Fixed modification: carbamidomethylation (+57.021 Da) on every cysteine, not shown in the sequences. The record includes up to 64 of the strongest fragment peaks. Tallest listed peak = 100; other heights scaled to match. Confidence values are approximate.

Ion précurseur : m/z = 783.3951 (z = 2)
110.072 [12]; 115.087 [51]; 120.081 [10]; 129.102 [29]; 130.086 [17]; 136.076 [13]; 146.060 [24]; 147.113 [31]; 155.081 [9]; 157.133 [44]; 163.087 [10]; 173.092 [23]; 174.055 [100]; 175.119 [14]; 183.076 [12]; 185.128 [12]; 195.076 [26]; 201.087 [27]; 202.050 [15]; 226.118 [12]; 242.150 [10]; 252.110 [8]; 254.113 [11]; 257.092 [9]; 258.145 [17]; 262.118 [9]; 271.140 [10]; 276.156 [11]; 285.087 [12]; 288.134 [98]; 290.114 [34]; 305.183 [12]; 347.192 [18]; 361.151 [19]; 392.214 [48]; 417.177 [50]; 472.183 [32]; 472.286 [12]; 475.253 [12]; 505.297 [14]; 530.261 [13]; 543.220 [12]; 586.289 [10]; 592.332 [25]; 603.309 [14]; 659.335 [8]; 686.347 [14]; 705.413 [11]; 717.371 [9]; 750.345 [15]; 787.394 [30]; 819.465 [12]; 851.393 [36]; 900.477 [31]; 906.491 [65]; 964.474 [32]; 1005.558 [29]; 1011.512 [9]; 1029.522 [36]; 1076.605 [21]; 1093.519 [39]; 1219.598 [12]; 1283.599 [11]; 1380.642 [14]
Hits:
#1 EAAW[+31.9898]AVSNLSISGTK [highly likely, 90%]
Intensity explained: 32% | Cleavages seen: 11 of 14 | Neutral mass: 1564.776 Da
Peak identities: 906.491 (y9), 392.214 (y4), 472.183 (b4-H2O), 147.113 (y1), 129.102 (y1-H2O), 1005.558 (y10), 201.087 (b2), 592.332 (y6), 173.092 (a2), 1076.605 (y11), 361.151 (int. AAW[+31.9898]), 258.145 (int. AVS), 130.086 (y1-NH3), 505.297 (y5), 543.220 (b5-H2O), 819.465 (y8), 305.183 (y3), 183.076 (b2-H2O), 705.413 (y7), 254.113 (b3-H2O)

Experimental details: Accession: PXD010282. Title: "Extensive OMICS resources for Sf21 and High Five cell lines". Organisms in this study: Spodoptera frugiperda and Trichoplusia ni. The digest was prepared with trypsin. The software merged each recognised isotope cluster into one peak at charge 1.